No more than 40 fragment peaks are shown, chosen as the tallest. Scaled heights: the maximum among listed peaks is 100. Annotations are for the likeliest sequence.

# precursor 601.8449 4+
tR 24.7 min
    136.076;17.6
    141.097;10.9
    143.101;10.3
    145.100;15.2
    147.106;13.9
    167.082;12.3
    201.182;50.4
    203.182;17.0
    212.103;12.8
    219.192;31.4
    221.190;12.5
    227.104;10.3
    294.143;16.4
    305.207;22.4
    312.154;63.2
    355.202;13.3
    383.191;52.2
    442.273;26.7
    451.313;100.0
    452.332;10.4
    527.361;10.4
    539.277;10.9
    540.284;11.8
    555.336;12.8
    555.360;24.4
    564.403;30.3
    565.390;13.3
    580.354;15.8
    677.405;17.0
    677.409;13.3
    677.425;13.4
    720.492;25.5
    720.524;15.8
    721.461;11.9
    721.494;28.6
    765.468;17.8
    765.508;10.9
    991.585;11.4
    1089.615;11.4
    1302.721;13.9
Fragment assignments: {"internal PVD": 312.154, "b1": 442.273, "y1": 451.313, "a2": 527.361, "b2": 555.360, "y2": 580.354, "y3": 677.409, "b6": 991.585, "b9": 1302.721}
Peptide call: (itraq8)-HLPLPEPVDTIPNPEK(itraq8) (0.90)
Chemical formula: C96[13C]14H178N26[15N]2O31
Theoretical neutral mass: 2403.3623 Da
Error: -4.9 ppm
Explained intensity: 33%
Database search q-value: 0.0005
Observed mass: 2403.350 Da

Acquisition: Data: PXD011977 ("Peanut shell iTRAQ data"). The biological source of the sample is Arachis hypogaea. Conditions of this sample: run type: fraction series; material: shell; extract: high-pH reversed-phase peptide fraction; itraq channels: mixed treatment conditions. The enzyme used for digestion was trypsin. The peptides were measured on TripleTOF 5600.